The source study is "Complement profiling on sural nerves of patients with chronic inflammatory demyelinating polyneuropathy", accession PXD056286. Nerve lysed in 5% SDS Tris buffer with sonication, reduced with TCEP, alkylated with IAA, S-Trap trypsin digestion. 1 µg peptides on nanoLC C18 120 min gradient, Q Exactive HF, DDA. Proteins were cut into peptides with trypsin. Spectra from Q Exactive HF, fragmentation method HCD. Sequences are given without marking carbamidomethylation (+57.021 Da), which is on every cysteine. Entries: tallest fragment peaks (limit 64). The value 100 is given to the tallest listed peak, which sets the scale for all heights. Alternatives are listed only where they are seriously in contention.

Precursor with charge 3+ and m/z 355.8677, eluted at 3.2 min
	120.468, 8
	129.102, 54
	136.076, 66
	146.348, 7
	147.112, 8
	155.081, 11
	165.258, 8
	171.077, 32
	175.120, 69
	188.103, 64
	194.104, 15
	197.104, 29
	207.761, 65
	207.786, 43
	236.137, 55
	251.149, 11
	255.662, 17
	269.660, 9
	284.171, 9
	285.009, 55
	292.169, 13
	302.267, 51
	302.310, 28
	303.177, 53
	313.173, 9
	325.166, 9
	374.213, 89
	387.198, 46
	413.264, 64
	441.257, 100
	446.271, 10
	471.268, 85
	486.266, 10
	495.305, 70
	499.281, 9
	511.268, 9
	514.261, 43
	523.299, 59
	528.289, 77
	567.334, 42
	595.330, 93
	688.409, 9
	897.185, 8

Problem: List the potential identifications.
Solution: GRVGAPGPAGAR
How sure: confident, 99%

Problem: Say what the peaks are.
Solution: y1 = 175.120; y3 = 303.177; y4 = 374.213; y5 = 471.268; y5^2+ = 236.137; y6 = 528.289; y7^2+ = 313.173; b5 = 441.257; b6^2+ = 269.660; b7 = 595.330; b2-NH3 = 197.104; a5 = 413.264; a7 = 567.334; internal PG = 155.081